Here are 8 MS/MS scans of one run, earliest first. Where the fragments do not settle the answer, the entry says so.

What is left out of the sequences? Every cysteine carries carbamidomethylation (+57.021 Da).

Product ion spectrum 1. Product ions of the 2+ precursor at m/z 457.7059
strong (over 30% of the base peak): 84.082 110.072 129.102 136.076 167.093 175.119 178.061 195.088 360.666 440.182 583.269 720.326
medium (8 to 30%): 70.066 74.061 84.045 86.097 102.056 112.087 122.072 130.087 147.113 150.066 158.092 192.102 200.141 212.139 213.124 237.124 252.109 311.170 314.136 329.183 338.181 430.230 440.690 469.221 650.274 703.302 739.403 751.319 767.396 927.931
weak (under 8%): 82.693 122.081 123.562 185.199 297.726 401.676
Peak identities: {"175.119": "y1 +R", "338.181": "y2 +Y", "469.221": "y3 +M", "583.269": "y4 +N", "720.326": "y5 +H", "360.666": "y5++", "195.088": "b2 +GH", "158.092": "y1-NH3", "703.302": "y5-NH3", "314.136": "b3-H2O", "167.093": "a2", "252.109": "internal HN", "110.072": "Imm-H", "112.087": "Imm-R-NH3", "136.076": "Imm-Y"}
Candidate: GHHNMYR
Reliability: high

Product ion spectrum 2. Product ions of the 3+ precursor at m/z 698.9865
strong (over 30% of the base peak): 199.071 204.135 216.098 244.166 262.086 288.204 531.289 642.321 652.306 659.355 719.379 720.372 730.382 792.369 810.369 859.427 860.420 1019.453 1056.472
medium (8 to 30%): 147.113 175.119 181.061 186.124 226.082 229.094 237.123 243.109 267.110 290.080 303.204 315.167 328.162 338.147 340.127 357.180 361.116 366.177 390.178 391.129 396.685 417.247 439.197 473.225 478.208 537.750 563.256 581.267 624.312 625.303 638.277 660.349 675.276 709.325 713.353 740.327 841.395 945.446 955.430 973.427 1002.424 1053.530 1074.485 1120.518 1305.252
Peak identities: {"147.113": "y1 +K", "204.135": "y2 +G", "303.204": "y3 +V", "417.247": "y4 +N", "531.289": "y5 +N", "659.355": "y6 +Q", "730.382": "y7 +A", "859.427": "y8 +E", "1019.453": "y9 +C", "1120.518": "y10 +T", "216.098": "b2 +SQ", "315.167": "b3 +V", "581.267": "b5 +EH", "652.306": "b6 +A", "709.325": "b7 +G", "810.369": "b8 +T", "973.427": "b9 +Y", "1074.485": "b10 +T", "537.750": "b10++", "186.124": "y2-H2O", "642.321": "y6-NH3", "713.353": "y7-NH3", "357.180": "y7-NH3++", "1002.424": "y9-NH3", "199.071": "b2-NH3", "563.256": "b5-H2O", "792.369": "b8-H2O", "396.685": "b8-H2O++", "955.430": "b9-H2O", "1056.472": "b10-H2O", "624.312": "a6", "945.446": "a9", "229.094": "internal NN", "243.109": "internal QN", "262.086": "internal TC", "267.110": "internal EH", "290.080": "internal CE", "328.162": "internal NNV", "338.147": "internal EHA", "361.116": "internal CEA", "366.177": "internal VEH", "391.129": "internal TCE"}
Candidate: SQVEHAGTYTCEAQNNVGK isolated at M+2
Reliability: high

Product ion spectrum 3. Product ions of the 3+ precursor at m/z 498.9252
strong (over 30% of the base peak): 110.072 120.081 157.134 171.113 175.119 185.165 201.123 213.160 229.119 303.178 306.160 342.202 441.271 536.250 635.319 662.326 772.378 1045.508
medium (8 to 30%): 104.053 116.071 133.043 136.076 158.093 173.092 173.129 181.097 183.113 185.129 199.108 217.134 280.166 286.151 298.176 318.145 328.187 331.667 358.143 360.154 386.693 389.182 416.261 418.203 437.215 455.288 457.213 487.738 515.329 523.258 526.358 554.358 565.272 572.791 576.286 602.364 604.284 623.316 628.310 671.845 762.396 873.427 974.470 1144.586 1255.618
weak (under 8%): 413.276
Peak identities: {"175.119": "y1 +R", "303.178": "y2 +Q", "418.203": "y3 +D", "565.272": "y4 +F", "662.326": "y5 +P", "331.667": "y5++", "185.129": "b2 +AL", "158.093": "y1-NH3", "286.151": "y2-NH3", "157.134": "a2", "360.154": "internal PFD", "120.081": "Imm-F"}
Candidate: ALESFTALPFDQR
Reliability: high

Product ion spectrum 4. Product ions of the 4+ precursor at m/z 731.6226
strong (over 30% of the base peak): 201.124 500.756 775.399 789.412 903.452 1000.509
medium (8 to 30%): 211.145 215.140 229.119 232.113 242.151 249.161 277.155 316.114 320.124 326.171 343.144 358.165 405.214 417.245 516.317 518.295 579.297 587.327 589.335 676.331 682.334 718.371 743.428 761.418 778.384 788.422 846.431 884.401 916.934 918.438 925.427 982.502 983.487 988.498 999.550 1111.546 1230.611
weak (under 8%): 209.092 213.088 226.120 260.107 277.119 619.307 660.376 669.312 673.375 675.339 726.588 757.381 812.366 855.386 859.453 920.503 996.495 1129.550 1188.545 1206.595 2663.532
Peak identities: {"417.245": "y4", "516.317": "y5 +V", "718.371": "y7 +SD", "775.399": "y8 +G", "846.431": "y9 +A", "903.452": "y10 +G", "1000.509": "y11 +P", "500.756": "y11++", "1129.550": "y12 +E", "1230.611": "y13 +T", "277.155": "b2 +YL", "405.214": "b4 +GA", "518.295": "b5 +L", "589.335": "b6 +A", "660.376": "b7 +A", "789.412": "b8 +E", "999.550": "b10 +PI", "757.381": "y8-H2O", "982.502": "y11-H2O", "983.487": "y11-NH3", "1111.546": "y12-H2O", "249.161": "a2", "761.418": "a8", "201.124": "internal VT", "211.145": "internal PI", "226.120": "internal PGA", "232.113": "internal CV-CO", "242.151": "internal LGA", "260.107": "internal CV"}
Candidate: YLGALAAEPIIASYCVTEPGAGSDVNGVK isolated at M+1
Reliability: high

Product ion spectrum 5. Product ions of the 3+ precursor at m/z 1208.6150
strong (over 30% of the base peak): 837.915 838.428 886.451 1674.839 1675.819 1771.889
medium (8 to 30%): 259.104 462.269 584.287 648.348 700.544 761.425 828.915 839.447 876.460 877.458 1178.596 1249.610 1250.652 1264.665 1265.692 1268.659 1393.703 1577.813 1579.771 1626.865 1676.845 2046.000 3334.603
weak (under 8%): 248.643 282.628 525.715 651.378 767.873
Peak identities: {"462.269": "y4", "648.348": "y5 +W", "761.425": "y6 +I", "876.460": "y7 +D", "1264.665": "y11", "1393.703": "y12 +E", "1674.839": "y15 +PPS", "837.915": "y15++", "1771.889": "y16 +P", "886.451": "y16++", "259.104": "b3 +SNG", "1268.659": "b14", "828.915": "y15-H2O++", "1250.652": "b14-H2O", "584.287": "internal PVINC", "877.458": "y7 M+1"}
Candidate: SNGLGPVIAGN(deam)SSLPVINCPPPSESTSLDIWSSLR isolated at M+1
Reliability: low
Alternatives: SN(deam)GLGPVIAGNSSLPVINCPPPSESTSLDIWSSLR isolated at M+1 (very low); SNGLGPVIAGNSSLPVINCPPPSESTSLDIWSSLR isolated at M+2 (very low)

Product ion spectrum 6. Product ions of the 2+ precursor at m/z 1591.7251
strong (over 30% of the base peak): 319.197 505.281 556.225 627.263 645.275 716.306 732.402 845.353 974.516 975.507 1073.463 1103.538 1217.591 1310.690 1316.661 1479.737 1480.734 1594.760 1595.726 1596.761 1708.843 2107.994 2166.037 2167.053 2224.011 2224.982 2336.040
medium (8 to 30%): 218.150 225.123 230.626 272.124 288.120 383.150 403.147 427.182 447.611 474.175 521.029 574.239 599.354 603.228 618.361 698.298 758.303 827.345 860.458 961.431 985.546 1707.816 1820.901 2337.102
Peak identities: {"218.150": "y2 +AK", "319.197": "y3 +T", "505.281": "y4 +W", "618.361": "y5 +L", "732.402": "y6 +N", "860.458": "y7 +Q", "974.516": "y8 +N", "1103.538": "y9 +E", "1217.591": "y10 +N", "1316.661": "y11 +V", "1479.737": "y12 +Y", "1594.760": "y13 +D", "1707.816": "y14 +I", "1820.901": "y15 +L", "2107.994": "y18 +GDD", "574.239": "b5", "645.275": "b6 +A", "716.306": "b7 +A", "845.353": "b8 +E", "1073.463": "b10 +LD", "225.123": "b2-H2O", "427.182": "b4-H2O", "556.225": "b5-H2O", "627.263": "b6-H2O", "698.298": "b7-H2O", "827.345": "b8-H2O", "272.124": "internal EAA", "288.120": "internal SEA", "403.147": "internal DSEA", "1480.734": "y12 M+1"}
Candidate: EIDSEAAELDGDDLIDYVNENQNLWTAK isolated at M+2
Reliability: fairly high

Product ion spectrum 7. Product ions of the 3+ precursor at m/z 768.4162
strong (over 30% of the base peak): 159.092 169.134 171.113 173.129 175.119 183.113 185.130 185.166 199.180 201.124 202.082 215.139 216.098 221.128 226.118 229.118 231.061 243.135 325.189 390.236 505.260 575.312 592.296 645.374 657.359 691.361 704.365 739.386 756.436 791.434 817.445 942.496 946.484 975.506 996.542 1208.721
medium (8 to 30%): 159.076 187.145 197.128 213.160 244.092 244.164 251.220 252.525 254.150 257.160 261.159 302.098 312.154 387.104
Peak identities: {"390.236": "y4", "505.260": "y5 +D", "592.296": "y6 +S", "691.361": "y7 +V", "975.506": "y10 +GQV", "201.124": "b2 +VT", "657.359": "b7", "756.436": "b8 +V", "183.113": "b2-H2O", "254.150": "b3-H2O", "739.386": "b8-NH3", "173.129": "a2", "244.164": "a3"}
Candidate: VTAINSAVEIDLTGQVVSDSVGK isolated at M+1
Reliability: fairly high

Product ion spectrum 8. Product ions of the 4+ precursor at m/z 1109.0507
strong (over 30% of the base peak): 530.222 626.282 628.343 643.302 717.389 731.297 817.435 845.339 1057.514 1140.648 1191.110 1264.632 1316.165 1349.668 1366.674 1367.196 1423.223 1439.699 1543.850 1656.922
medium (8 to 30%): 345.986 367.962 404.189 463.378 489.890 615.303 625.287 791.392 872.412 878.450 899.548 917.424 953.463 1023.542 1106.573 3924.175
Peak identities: {"404.189": "y3 +PCK", "817.435": "y7", "1140.648": "y10 +PLI", "1543.850": "y14", "1656.922": "y15 +L", "1023.542": "y18++ +EFI", "1191.110": "y21++ +GYD", "1316.165": "y23++ +SY", "1366.674": "y24++ +T", "1423.223": "y25++ +L", "530.222": "b5", "643.302": "b6 +I", "625.287": "b6-H2O", "626.282": "b6-NH3"}
Candidate: ATDQNIPSGTCVENVLTSYGYDEFILSSQTPLIGTVRPCK isolated at M+2
Reliability: fairly high

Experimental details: Enzyme used for proteolysis: trypsin. Dissociation method: HCD.